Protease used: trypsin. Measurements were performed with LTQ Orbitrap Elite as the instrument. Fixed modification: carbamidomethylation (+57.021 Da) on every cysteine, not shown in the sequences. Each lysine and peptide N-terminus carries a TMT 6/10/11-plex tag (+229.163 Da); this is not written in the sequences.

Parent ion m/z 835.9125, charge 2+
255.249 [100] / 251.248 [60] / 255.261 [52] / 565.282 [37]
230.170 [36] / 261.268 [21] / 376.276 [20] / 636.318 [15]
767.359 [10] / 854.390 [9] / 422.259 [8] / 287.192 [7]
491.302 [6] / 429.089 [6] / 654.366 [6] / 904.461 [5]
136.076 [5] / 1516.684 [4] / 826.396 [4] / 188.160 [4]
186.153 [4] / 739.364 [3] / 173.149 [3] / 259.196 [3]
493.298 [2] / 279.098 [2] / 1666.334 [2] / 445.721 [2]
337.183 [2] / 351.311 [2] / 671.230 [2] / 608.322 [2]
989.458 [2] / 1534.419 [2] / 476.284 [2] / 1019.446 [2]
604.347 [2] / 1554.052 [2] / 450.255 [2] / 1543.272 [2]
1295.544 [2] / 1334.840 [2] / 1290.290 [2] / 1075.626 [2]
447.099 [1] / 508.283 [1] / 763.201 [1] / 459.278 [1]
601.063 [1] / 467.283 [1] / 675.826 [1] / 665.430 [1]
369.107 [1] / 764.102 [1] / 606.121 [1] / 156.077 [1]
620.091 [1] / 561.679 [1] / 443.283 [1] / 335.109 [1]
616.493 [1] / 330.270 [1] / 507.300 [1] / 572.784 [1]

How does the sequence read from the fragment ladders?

The neutral mass of the precursor (m/z 835.9125, 2+) is 1669.810 Da.

y series, C-terminal residue first, counted from water plus a proton (19.018):
y1 376.276: +357.258 = K(+229.16)
y2 491.302: +115.026 = D
y3 654.366: +163.064 = Y
y5 904.461: +250.095 = a gap (could be S + Y, in either order)
Step from the final y ion to the whole peptide (MH+): 766.36 = an open gap

b ladder, starting at 1.007 for a proton, read from the N-terminus:
b1 287.192: +286.185 = G with the terminal +229.16
b2 450.255: +163.063 = Y
b3 565.282: +115.027 = D
b4 636.318: +71.036 = A
b5 767.359: +131.041 = M
b6 854.390: +87.031 = S
b 1295.544: +441.154 = an open gap
(MH+ - H2O) less the final b ion: 357.26 = K(+229.16)

Joining the ladders at b 854.390 and y 654.366: 163.07 = Y

The spectrum is assigned to GYDAMSYYDK, calculated mass 1669.806 Da.

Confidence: 99%
Peak annotations: 376.276 = y1 +K; 491.302 = y2 +D; 654.366 = y3 +Y; 904.461 = y5 +SY; 287.192 = b1 +G; 450.255 = b2 +Y; 565.282 = b3 +D; 636.318 = b4 +A; 767.359 = b5 +M; 854.390 = b6 +S; 1295.544 = b9 +YYD; 259.196 = a1; 422.259 = a2; 608.322 = a4; 739.364 = a5; 826.396 = a6; 136.076 = imm. Y; 230.170 = tag ion